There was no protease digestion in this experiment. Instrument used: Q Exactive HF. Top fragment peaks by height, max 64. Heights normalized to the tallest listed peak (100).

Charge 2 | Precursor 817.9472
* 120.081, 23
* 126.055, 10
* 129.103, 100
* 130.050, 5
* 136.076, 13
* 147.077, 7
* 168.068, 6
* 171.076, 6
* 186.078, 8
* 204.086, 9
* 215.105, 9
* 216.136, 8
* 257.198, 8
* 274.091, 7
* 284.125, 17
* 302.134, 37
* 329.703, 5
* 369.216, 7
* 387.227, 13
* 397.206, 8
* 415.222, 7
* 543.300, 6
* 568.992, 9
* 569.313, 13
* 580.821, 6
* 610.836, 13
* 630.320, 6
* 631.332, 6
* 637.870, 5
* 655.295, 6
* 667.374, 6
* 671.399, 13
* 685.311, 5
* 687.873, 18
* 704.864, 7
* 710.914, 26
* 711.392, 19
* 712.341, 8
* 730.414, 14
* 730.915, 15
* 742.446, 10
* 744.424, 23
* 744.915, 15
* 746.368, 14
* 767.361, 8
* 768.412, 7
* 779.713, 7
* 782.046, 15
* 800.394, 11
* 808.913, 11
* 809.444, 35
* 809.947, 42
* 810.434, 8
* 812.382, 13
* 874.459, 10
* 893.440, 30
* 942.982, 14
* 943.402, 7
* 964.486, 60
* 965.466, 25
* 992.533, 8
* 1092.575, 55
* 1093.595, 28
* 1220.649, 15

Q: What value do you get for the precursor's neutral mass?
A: Computed: 1633.880 Da. Method: (m/z − 1.00728) × 2.

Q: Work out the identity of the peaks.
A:
mz,ion
120.081,imm F
130.050,y1-18
215.105,b2
284.125,b3-18
302.134,b3
397.206,b4-18
415.222,b4
610.836,y10^2
667.374,y11^2
671.399,b6
687.873,b12^2
742.446,b7
744.424,b13^2
746.368,y6
768.412,y13^2
809.444,precursor-17^2
809.947,precursor-17^2 M+1
893.440,y7
964.486,y8
1092.575,y9

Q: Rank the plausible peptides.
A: VDSLKKAFSRQNIE
Reliability: confident, 99%

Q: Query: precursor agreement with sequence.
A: The calculated m/z is 817.9467, so the error is +0.7 ppm.

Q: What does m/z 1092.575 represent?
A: The peak at m/z 1092.575 is assigned to y9, which represents the last 9 residues (KAFSRQNIE), charge 1+.

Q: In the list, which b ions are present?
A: b2, b3, b4, b6, b7, b12 and b13.